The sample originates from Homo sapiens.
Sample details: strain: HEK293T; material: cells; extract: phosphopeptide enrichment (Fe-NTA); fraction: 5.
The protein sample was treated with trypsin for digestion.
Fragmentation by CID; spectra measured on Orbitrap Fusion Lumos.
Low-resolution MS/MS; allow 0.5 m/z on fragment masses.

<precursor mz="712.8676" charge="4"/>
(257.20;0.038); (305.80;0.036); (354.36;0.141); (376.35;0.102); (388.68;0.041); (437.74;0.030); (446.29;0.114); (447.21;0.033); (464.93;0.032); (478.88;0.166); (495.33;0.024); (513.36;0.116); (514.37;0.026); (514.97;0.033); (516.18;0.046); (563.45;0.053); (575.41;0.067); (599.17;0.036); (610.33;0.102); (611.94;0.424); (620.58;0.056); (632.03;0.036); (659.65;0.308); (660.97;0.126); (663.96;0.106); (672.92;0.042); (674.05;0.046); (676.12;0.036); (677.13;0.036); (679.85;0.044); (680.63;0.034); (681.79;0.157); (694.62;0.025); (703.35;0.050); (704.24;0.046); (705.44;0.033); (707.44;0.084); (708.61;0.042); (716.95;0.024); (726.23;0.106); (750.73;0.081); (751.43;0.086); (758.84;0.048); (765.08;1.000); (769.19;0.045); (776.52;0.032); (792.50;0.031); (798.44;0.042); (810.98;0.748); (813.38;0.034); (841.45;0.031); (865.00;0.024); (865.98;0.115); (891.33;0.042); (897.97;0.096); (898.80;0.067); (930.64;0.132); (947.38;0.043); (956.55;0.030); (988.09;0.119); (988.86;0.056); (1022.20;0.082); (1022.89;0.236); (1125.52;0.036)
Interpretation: (+229.16)-SEEGAPRPPPAPLPPHDS(+79.97)PPHK(+229.16), 99%
PTMs: a TMT 6/10/11-plex tag on the N-terminus, phosphorylation on S18 and a TMT 6/10/11-plex tag on K22 | Mass error: -2.2 ppm | Intensity explained: 54% | Backbone bonds with an ion: 12 of 21 | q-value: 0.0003 | Protein match: Myb-related transcription factor, partner of profilin (MYPOP, Q86VE0) | Residues: 361-382 | Taxon: Homo sapiens | Stretches of unproven order: S1-E2, G4-A5, P6-R7, P8-L13, P15-H16
Assignments:
(257.20;0.038) y2^2+; (305.80;0.036) y3^2+; (354.36;0.141) y4^2+; (376.35;0.102) y1; (388.68;0.041) unassigned; (437.74;0.030) y5^2+; (446.29;0.114) b2; (447.21;0.033) b2 M+1; (464.93;0.032) unassigned; (478.88;0.166) b7^2+; (495.33;0.024) unassigned; (513.36;0.116) y2; (514.37;0.026) y2 M+1; (514.97;0.033) y7-H3PO4^2+; (516.18;0.046) unassigned; (563.45;0.053) y8-H3PO4^2+; (575.41;0.067) b3; (599.17;0.036) unassigned; (610.33;0.102) y3; (611.94;0.424) y9-H3PO4^2+; (620.58;0.056) unassigned; (632.03;0.036) unassigned; (659.65;0.308) unassigned; (660.97;0.126) y9^2+; (663.96;0.106) unassigned; (672.92;0.042) unassigned; (674.05;0.046) unassigned; (676.12;0.036) unassigned; (677.13;0.036) unassigned; (679.85;0.044) unassigned; (680.63;0.034) unassigned; (681.79;0.157) unassigned; (694.62;0.025) unassigned; (703.35;0.050) b5; (704.24;0.046) unassigned; (705.44;0.033) unassigned; (707.44;0.084) y4; (708.61;0.042) unassigned; (716.95;0.024) y11-H3PO4^2+; (726.23;0.106) unassigned; (750.73;0.081) unassigned; (751.43;0.086) unassigned; (758.84;0.048) unassigned; (765.08;1.000) b13^2+; (769.19;0.045) unassigned; (776.52;0.032) y5-H3PO4; (792.50;0.031) unassigned; (798.44;0.042) unassigned; (810.98;0.748) unassigned; (813.38;0.034) b14^2+; (841.45;0.031) unassigned; (865.00;0.024) unassigned; (865.98;0.115) unassigned; (891.33;0.042) unassigned; (897.97;0.096) y15-H3PO4^2+ or y14^2+; (898.80;0.067) unassigned; (930.64;0.132) b16^2+; (947.38;0.043) unassigned; (956.55;0.030) b7; (988.09;0.119) b17^2+; (988.86;0.056) unassigned; (1022.20;0.082) unassigned; (1022.89;0.236) b18-H3PO4^2+; (1125.52;0.036) unassigned